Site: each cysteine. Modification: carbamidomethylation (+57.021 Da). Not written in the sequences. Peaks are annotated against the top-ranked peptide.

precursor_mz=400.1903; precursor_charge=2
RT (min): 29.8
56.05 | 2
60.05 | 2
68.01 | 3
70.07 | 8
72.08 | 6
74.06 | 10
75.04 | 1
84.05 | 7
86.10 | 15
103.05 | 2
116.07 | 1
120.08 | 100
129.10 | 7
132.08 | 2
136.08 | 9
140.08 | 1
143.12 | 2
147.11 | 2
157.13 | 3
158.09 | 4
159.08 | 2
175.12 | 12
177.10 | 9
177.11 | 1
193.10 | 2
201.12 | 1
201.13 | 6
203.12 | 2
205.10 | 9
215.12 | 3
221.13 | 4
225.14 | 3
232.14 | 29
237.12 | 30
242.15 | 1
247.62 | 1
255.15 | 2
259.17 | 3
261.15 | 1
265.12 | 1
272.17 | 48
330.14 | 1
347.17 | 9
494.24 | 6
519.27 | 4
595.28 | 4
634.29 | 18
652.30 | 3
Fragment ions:
175.12,y1
232.14,y2
347.17,y3
494.24,y4
247.62,y4++
595.28,y5
652.30,y6
205.10,b2
158.09,y1-NH3
330.14,y3-NH3
634.29,y6-H2O
177.10,a2
159.08,int GT
74.06,T immonium
120.08,F immonium
Putative peptide: FGTFDGR
Confidence: secure
Modifications: none; Chemical formula: C36H50N10O11; Calculated monoisotopic mass: 798.3661 Da; Backbone bonds with an ion: 6 of 6; Observed mass: 798.366 Da

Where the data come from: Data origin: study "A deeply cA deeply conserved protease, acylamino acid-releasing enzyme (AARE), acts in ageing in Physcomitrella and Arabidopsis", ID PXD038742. The study examines the role of acylamino acid-releasing enzymes (AARE), proteases acting on oxidized proteins, in plant ageing in the moss Physcomitrella and in Arabidopsis. Proteomics here covers immunoprecipitations of Citrine-tagged PpAARE isoforms from Physcomitrella protonema to identify the tagged protein and its interaction partners, including other AARE isoforms. Experimental condition: organism: Physcomitrella patens. The protein sample was treated with trypsin for digestion. The mass spectrometer was Q Exactive.